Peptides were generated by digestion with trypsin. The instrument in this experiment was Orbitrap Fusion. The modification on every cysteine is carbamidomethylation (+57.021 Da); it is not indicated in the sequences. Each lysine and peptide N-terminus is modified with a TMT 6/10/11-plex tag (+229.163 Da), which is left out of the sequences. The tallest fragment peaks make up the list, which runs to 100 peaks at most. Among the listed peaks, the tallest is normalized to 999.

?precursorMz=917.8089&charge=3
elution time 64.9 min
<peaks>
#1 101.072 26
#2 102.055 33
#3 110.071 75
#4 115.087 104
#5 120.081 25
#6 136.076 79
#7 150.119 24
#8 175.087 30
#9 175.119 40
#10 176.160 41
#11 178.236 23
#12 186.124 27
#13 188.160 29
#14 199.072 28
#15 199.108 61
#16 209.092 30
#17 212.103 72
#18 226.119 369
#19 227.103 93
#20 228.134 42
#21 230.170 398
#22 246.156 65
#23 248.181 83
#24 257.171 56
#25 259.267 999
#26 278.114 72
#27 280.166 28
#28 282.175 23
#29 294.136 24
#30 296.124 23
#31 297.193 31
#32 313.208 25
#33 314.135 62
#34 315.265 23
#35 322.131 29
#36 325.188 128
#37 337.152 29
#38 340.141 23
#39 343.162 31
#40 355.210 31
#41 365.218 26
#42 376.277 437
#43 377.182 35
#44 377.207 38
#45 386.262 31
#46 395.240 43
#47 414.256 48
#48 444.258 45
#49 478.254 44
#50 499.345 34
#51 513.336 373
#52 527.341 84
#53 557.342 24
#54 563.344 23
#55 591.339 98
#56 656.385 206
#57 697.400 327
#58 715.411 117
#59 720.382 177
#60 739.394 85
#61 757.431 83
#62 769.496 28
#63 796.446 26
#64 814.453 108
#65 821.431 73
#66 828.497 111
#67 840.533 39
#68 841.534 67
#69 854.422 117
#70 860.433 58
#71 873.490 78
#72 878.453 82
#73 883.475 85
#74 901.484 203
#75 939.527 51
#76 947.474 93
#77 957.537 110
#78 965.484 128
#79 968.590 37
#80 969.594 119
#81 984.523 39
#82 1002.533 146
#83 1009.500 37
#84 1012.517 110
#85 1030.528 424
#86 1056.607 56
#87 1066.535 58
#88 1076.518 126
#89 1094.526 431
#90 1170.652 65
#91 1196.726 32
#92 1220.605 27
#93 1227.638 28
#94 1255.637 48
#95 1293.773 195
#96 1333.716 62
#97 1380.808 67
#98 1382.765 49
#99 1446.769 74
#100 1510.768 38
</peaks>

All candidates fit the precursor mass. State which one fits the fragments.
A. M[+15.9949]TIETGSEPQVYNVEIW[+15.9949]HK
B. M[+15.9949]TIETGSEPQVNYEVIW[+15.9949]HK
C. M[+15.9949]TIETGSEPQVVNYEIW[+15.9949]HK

A. Matching the b and y ions to the spectrum gives 17 for A, 15 for B and 15 for C.

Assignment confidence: strong
Fragment ions: {"y1": 376.277, "y2": 513.336, "y2 2+": 257.171, "y3": 715.411, "y4": 828.497, "y5": 957.537, "y6": 1056.607, "y7": 1170.652, "y8": 1333.716, "b1": 377.207, "b2": 478.254, "b3": 591.339, "b4": 720.382, "b5": 821.431, "b6": 878.453, "b7": 965.484, "b8": 1094.526, "y3-H2O": 697.400, "y5-H2O": 939.527, "b2-CH4SO": 414.256, "b3-CH4SO": 527.341, "b4-CH4SO": 656.385, "b5-CH4SO": 757.431, "b6-CH4SO": 814.453, "b6-H2O": 860.433, "b7-CH4SO": 901.484, "b7-H2O": 947.474, "b8-CH4SO": 1030.528, "b8-H2O": 1076.518, "b10-CH4SO": 1255.637, "a3": 563.344, "a8": 1066.535, "internal-SEP-H2O": 296.124, "internal-SEP": 314.135, "internal-PQV": 325.188, "internal-NVE": 343.162, "internal-VYN": 377.182, "imm. Q": 101.072, "imm. E": 102.055, "imm. H": 110.071, "imm. Y": 136.076, "intact tag": 230.170}